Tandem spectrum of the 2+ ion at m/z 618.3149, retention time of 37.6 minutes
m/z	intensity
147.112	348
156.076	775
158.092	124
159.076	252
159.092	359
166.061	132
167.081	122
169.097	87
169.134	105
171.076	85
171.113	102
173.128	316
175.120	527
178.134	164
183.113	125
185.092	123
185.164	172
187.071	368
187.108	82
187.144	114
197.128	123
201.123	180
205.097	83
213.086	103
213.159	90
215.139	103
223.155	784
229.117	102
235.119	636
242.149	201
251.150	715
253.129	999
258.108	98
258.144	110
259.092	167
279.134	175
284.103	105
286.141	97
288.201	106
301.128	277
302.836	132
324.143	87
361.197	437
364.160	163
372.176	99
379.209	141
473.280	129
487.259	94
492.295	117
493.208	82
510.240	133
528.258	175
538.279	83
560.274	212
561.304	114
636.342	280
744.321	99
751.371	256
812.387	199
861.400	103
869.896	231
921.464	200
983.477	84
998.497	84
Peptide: HLQLSFQEPH (99%)
Elemental formula: C56H82N16O16
Protein match: Forkhead box protein K1 (FOXK1, P85037)
Protein positions: 148-157
Organism: Homo sapiens
Observed mass: 1234.615 Da
Fragment annotation:
mz,ion
156.076,y1
253.129,y2
510.240,y4
744.321,y6
251.150,b2
379.209,b3
492.295,b4
983.477,b8
235.119,y2-H2O
364.160,y3-H2O
493.208,y4-NH3
361.197,b3-H2O
561.304,b5-H2O
223.155,a2

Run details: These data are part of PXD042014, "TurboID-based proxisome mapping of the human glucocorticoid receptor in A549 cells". Sample source (organism): Homo sapiens. Sample details: strain: A549; material: cells; extract: streptavidin pull-down of biotinylated proteins. Protease for the digest: trypsin. Setup: Q Exactive HF, HCD.